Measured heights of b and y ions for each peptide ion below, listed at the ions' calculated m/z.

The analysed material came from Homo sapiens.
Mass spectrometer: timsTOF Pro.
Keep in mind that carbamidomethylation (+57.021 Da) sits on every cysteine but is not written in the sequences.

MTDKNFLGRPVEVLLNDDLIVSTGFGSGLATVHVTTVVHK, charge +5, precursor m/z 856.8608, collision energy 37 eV
476.217   35% b_4 | 532.271   100% b_9++ | 583.356   36% y_5 | 681.399   60% y_13++ | 684.404   32% y_6 | 724.915   39% y_14++ | 753.425   74% y_15++ | 800.929   45% b_14++
826.960   63% y_16++ | 850.413   21% b_7 | 855.470   52% y_17++ | 857.471   23% b_15++ | 905.994   29% y_18++ | 914.493   43% b_16++ | 949.510   34% y_19++ | 999.044   89% y_20++
1029.520   35% b_18++ | 1063.535   36% b_9 | 1086.062   41% b_19++ | 1142.604   88% b_20++ | 1191.684   11% y_11 | 1192.138   43% b_21++ | 1227.155   34% y_24++ | 1361.790   52% y_13
1600.852   39% b_14

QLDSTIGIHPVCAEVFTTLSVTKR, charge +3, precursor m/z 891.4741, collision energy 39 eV
357.177   62% b_3 | 453.274   74% y_8++ | 483.256   37% b_9++ | 503.330   65% y_4 | 526.809   79% y_9++ | 545.257   35% b_5 | 576.343   90% y_10++ | 590.362   100% y_5
658.341   10% b_6 | 703.446   61% y_6 | 804.494   77% y_7 | 810.906   61% b_15++ | 828.446   34% b_8 | 854.459   60% y_15++ | 905.541   29% y_8 | 922.988   28% y_16++
965.505   38% b_9 | 1008.041   64% y_18++ | 1052.610   36% y_9 | 1064.583   51% y_19++ | 1115.107   72% y_20++ | 1151.678   13% y_10 | 1216.136   24% y_22++ | 1280.721   39% y_11
1511.789   11% y_13 | 1620.805   11% b_15

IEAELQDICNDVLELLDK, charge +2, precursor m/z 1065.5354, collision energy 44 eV
243.134   38% b_2 | 262.140   36% y_2 | 314.171   34% b_3 | 375.224   28% y_3 | 443.214   33% b_4 | 488.308   43% y_4 | 556.298   44% b_5 | 617.350   27% y_5
684.356   30% b_6 | 730.435   14% y_6 | 799.383   100% b_7 | 829.503   36% y_7 | 912.467   35% b_8 | 944.530   8% y_8 | 1058.573   15% y_9 | 1072.498   7% b_9
1186.541   29% b_10 | 1218.604   55% y_10 | 1301.568   15% b_11 | 1331.688   13% y_11 | 1400.636   15% b_12 | 1446.714   42% y_12 | 1513.720   18% b_13 | 1574.773   26% y_13
1642.763   35% b_14 | 1687.857   33% y_14

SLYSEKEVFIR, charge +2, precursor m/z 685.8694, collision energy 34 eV
364.187   100% b_3 | 435.271   14% y_3 | 451.219   99% b_4 | 534.340   99% y_4 | 580.261   52% b_5 | 663.382   42% y_5 | 791.477   73% y_6 | 920.520   15% y_7
936.467   52% b_8 | 1007.552   82% y_8 | 1083.536   28% b_9 | 1170.615   86% y_9 | 1196.620   54% b_10

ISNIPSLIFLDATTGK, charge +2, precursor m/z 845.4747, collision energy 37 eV
305.182   30% y_3 | 315.166   100% b_3 | 406.230   30% y_4 | 428.250   75% b_4 | 477.267   26% y_5 | 525.303   43% b_5 | 592.294   90% y_6 | 612.335   15% b_6
705.378   12% y_7 | 725.419   33% b_7 | 852.446   70% y_8 | 965.530   11% y_9 | 1078.614   52% y_10 | 1165.646   58% y_11 | 1262.699   100% y_12 | 1284.720   41% b_12
1375.783   14% y_13

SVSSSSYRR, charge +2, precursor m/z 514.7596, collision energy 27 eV
274.140   58% b_3 | 361.172   28% b_4 | 494.283   57% y_3 | 581.315   9% y_4 | 668.347   26% y_5 | 755.379   51% y_6 | 842.411   100% y_7 | 854.400   75% b_8

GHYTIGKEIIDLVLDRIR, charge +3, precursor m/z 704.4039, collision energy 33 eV
195.088   48% b_2 | 222.656   100% y_3++ | 358.151   39% b_3 | 442.787   39% y_7++ | 444.304   34% y_3 | 459.199   33% b_4 | 572.283   58% b_5 | 613.385   32% y_10++
614.322   37% b_11++ | 677.906   25% y_11++ | 757.399   31% b_7 | 770.464   44% y_13++ | 771.484   49% y_6 | 827.007   79% y_14++ | 877.530   59% y_15++ | 884.568   22% y_7
959.062   55% y_16++ | 1227.637   20% b_11 | 1667.900   46% b_15